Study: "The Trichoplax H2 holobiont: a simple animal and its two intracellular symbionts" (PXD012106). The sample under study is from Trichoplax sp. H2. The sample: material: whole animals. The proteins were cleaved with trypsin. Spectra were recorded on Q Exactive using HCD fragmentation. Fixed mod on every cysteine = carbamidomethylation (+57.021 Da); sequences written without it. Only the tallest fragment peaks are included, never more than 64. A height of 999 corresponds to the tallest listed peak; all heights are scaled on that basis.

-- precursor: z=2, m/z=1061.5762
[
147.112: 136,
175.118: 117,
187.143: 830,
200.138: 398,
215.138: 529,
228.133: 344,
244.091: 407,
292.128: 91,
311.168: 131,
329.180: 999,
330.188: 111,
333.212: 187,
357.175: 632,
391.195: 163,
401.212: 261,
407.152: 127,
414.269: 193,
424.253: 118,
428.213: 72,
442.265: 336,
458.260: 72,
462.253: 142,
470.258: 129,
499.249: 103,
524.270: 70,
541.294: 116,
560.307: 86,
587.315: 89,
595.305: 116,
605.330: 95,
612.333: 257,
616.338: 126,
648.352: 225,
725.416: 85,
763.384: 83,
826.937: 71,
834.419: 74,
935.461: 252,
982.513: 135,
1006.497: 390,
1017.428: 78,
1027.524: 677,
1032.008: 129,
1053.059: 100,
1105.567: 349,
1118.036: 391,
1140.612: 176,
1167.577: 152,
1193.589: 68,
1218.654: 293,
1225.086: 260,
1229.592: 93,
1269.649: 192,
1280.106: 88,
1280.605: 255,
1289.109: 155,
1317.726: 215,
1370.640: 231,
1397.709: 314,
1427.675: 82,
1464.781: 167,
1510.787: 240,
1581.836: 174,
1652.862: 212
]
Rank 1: NELIAAIQELPQWSKPER (fairly confident)
Modified residues: none
Calculated monoisotopic mass: 2121.1219 Da
Error: +7.5 ppm
Precursor neutral mass: 2121.138 Da
Order not fixed by the main ion series: N1-E2, P11-W13, S14-K15, P16-E17
Peak identities:
[
147.112: 136 n/a,
175.118: 117 y1,
187.143: 830 n/a,
200.138: 398 n/a,
215.138: 529 n/a,
228.133: 344 n/a,
244.091: 407 b2,
292.128: 91 n/a,
311.168: 131 n/a,
329.180: 999 a3,
330.188: 111 n/a,
333.212: 187 n/a,
357.175: 632 b3,
391.195: 163 n/a,
401.212: 261 y3,
407.152: 127 n/a,
414.269: 193 n/a,
424.253: 118 n/a,
428.213: 72 n/a,
442.265: 336 a4,
458.260: 72 n/a,
462.253: 142 n/a,
470.258: 129 b4,
499.249: 103 n/a,
524.270: 70 b5-NH3,
541.294: 116 b5,
560.307: 86 n/a,
587.315: 89 n/a,
595.305: 116 b6-NH3,
605.330: 95 n/a,
612.333: 257 b6,
616.338: 126 y5,
648.352: 225 n/a,
725.416: 85 b7,
763.384: 83 n/a,
826.937: 71 y14++,
834.419: 74 n/a,
935.461: 252 n/a,
982.513: 135 b9,
1006.497: 390 n/a,
1017.428: 78 n/a,
1027.524: 677 y8,
1032.008: 129 n/a,
1053.059: 100 n/a,
1105.567: 349 n/a,
1118.036: 391 n/a,
1140.612: 176 y9,
1167.577: 152 n/a,
1193.589: 68 n/a,
1218.654: 293 n/a,
1225.086: 260 n/a,
1229.592: 93 n/a,
1269.649: 192 y10,
1280.106: 88 n/a,
1280.605: 255 n/a,
1289.109: 155 n/a,
1317.726: 215 n/a,
1370.640: 231 n/a,
1397.709: 314 y11,
1427.675: 82 n/a,
1464.781: 167 n/a,
1510.787: 240 y12,
1581.836: 174 y13,
1652.862: 212 y14
]